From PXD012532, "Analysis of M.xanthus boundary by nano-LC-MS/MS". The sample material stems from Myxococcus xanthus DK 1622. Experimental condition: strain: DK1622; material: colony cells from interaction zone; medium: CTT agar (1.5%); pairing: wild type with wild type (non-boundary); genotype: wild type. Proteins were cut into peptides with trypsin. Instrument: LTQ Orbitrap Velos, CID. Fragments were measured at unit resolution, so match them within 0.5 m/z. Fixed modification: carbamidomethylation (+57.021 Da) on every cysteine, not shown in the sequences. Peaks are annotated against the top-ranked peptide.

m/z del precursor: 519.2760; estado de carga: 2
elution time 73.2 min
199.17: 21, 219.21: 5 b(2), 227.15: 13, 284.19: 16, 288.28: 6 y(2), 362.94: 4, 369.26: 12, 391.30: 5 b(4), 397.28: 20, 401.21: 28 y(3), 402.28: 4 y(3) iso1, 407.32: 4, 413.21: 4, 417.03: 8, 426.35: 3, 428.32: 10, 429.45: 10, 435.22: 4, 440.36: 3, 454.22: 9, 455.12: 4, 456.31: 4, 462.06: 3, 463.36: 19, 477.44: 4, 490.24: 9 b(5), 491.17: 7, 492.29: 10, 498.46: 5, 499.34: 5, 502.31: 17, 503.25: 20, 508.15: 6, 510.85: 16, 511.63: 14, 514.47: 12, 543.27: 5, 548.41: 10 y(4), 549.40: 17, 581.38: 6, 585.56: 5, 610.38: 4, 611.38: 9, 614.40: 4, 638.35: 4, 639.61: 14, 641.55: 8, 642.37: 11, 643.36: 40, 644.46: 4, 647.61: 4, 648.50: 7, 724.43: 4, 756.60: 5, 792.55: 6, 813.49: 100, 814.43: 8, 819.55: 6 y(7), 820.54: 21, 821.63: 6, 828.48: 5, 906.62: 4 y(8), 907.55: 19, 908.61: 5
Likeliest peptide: MSGDVFIIR (highly likely)
Mods: none | Share of listed intensity explained: 11% | Taxon: Myxococcus xanthus | Order not fixed by the main ion series: G3-D4, I8-R9